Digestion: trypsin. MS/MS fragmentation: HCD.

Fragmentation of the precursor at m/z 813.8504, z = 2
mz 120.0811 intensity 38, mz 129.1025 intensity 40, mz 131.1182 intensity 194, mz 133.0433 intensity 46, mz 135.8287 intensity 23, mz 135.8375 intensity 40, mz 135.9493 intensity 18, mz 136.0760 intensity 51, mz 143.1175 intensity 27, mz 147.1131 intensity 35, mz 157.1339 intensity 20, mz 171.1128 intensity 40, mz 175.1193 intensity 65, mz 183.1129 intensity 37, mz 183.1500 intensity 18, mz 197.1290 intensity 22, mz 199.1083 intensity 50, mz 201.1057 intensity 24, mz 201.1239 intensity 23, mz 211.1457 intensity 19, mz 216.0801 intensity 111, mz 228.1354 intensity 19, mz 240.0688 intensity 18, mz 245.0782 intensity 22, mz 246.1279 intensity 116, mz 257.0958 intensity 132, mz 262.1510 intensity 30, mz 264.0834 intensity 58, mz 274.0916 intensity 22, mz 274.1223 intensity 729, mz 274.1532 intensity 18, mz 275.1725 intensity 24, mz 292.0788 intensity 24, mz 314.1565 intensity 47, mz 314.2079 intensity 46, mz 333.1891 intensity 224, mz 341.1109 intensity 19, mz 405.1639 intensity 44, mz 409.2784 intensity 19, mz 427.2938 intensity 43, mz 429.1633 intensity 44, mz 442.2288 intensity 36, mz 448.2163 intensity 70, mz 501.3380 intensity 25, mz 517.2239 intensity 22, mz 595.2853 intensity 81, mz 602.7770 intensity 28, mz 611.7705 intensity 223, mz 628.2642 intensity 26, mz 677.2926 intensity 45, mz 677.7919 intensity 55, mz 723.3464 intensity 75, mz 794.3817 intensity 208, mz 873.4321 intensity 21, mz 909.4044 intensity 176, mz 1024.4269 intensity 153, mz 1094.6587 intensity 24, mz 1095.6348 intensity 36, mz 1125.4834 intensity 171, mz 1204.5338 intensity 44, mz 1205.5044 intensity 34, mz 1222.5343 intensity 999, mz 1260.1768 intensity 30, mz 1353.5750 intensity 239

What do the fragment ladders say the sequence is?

Precursor record: m/z 813.8504 | charge 2+ | neutral mass 1625.686 Da.

Stepping through the y ions from the C-terminus, beginning from water plus a proton (19.018):
y1 175.1193: +156.1015 = R
y2 262.1510: +87.0317 = S
y3 333.1891: +71.0381 = A
y4 448.2163: +115.0272 = D
y5 595.2853: +147.0690 = F
y6 723.3464: +128.0611 = Q
y7 794.3817: +71.0353 = A
y8 909.4044: +115.0227 = D
y9 1024.4269: +115.0225 = D
y10 1125.4834: +101.0565 = T
y11 1222.5343: +97.0509 = P
y12 1353.5750: +131.0407 = M
From the end of the y ladder to the whole peptide (MH+): 273.12 = perhaps C(+57.02) + L/I, or S + W (order unknown)

b ions read from the N-terminal end; the starting point is a proton (1.007):
b2 274.1223: +273.1150 = perhaps C(+57.02) + L/I, or S + W (order unknown)
b3 405.1639: +131.0416 = M

That gives [273.1150 Da]MPTDDAQFDASR; these steps do not settle the rest.

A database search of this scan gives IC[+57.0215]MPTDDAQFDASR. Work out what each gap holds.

IC[+57.0215] weighs 273.115, for the gap of 273.1150.
The whole peptide comes to 1625.681 Da, against 1625.686 measured.

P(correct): 99%
Matched peaks: imm. F (120.0811) | imm. C(cam) (133.0433) | internal-PT-CO (171.1128) | y(1) (175.1193) | internal-PT (199.1083) | a(2) (246.1279) | y(2) (262.1510) | internal-C[+57.0215]M-CO (264.0834) | b(2) (274.1223) | internal-C[+57.0215]M (292.0788) | y(3) (333.1891) | b(3) (405.1639) | internal-PTDD (429.1633) | y(4) (448.2163) | y(5) (595.2853) | y(11)^2 (611.7705) | y(12)^2 (677.2926) | y(12)^2 isotope (677.7919) | y(6) (723.3464) | y(7) (794.3817) | y(8) (909.4044) | y(9) (1024.4269) | y(10) (1125.4834) | y(11)-H2O (1204.5338) | y(11)-NH3 (1205.5044) | y(11) (1222.5343) | y(12) (1353.5750)